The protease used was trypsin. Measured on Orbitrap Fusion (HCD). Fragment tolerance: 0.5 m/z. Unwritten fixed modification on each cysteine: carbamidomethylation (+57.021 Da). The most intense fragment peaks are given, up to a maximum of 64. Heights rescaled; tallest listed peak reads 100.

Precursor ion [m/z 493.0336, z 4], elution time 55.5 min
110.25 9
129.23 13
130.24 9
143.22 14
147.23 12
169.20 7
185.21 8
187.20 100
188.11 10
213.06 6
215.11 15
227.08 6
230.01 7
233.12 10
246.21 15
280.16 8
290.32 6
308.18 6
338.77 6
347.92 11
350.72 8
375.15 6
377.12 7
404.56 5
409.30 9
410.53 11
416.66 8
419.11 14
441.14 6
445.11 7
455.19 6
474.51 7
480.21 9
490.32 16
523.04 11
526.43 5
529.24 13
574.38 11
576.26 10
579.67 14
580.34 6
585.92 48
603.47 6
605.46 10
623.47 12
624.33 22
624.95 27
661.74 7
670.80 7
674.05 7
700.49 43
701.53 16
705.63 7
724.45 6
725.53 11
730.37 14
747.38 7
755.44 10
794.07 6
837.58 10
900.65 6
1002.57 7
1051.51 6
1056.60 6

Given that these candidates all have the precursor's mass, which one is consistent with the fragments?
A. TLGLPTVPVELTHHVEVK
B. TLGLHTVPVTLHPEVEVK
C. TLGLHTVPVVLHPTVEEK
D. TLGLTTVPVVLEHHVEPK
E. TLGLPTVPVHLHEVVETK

B, TLGLHTVPVTLHPEVEVK. In terms of matched b and y ions, the counts are 9 for A, 23 for B, 17 for C, 7 for D and 8 for E.

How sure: 0.99
Explained peaks: 187.20 (a2); 585.92 (y16+++); 700.49 (y6); 624.33 (y11++); 701.53 (y6 iso1); 246.21 (y2); 215.11 (b2); 129.23 (y1-H2O); 529.24 (y14+++); 147.23 (y1); 623.47 (b6); 410.53 (b8++); 576.26 (y10++); 605.46 (b6-H2O); 837.58 (y7); 110.25 (imm(H)); 674.05 (y12++); 474.51 (y4); 900.65 (b9-H2O); 724.45 (y13++); 603.47 (y5); 526.43 (y9++)